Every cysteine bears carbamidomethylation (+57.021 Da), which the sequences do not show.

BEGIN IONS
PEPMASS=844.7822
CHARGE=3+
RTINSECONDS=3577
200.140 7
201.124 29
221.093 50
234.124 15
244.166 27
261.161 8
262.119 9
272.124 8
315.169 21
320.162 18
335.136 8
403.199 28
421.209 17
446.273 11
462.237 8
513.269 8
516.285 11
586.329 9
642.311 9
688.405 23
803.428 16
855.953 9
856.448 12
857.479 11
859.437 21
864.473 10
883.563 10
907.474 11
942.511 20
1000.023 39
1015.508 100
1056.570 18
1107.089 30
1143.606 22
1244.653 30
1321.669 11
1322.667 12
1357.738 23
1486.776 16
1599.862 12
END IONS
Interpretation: GYVTIDGVQLELTKPN(+0.98)DIETLGR
Posterior probability: 0.98
Modified residues: deamidation on N16
Calculated monoisotopic mass: 2531.3119 Da
Bonds covered: 15 of 22
Fragment ions:
201.124,internal-VT
221.093,b2+
272.124,internal-DGV
320.162,b3+
403.199,b4-H2O+
421.209,b4+
446.273,y4+
516.285,b5-H2O+
688.405,y6+
803.428,y7+
855.953,y15-NH3++
856.448,b16-H2O++
864.473,y15++
942.511,y17++
1000.023,y18++
1015.508,y9+
1056.570,y19++
1107.089,y20++
1143.606,y10+
1244.653,y11+
1357.738,y12+
1486.776,y13+
1599.862,y14+

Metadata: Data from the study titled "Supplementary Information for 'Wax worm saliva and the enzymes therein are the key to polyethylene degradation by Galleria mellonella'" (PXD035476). The specimen is from Galleria mellonella. Conditions of this sample: material: saliva; time: larva; medium: beeswax. Enzymatic digestion was performed using trypsin. The peptides were measured on Q Exactive HF.